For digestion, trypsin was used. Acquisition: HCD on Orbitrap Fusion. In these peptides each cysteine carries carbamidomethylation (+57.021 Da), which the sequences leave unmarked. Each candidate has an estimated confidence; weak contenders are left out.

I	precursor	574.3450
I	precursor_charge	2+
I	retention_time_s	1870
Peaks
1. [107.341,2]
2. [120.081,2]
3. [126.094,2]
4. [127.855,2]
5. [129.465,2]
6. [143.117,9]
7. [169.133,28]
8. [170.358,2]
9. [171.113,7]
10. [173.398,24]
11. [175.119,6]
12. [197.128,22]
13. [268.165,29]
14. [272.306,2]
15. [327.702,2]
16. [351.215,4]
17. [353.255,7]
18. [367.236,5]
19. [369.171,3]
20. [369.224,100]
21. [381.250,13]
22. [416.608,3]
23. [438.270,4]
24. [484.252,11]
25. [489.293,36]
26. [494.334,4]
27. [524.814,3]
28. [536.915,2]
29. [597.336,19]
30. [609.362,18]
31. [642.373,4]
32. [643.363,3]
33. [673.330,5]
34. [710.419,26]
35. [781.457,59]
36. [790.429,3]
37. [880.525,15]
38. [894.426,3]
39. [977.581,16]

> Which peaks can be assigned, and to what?
y1 +R 175.119 | y3 +PP 369.224 | y4 +D 484.252 | y5 +L 597.336 | y6 +I 710.419 | y7 +A 781.457 | y8 +V 880.525 | y9 +P 977.581 | y9^2 489.293 | y10^2 +A 524.814 | b2 +VA 171.113 | b3 +P 268.165 | b4 +V 367.236 | b5 +A 438.270 | y3-18 351.215 | a2 143.117 | int PV-28 169.133 | int PV 197.128 | int PVAI 381.250 | int PVAIL 494.334 | int PVAILD 609.362

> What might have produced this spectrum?
VAPVAILDPPR
Match probability: 99%

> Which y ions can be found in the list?
y1, y3, y4, y5, y6, y7, y8, y9 and y10.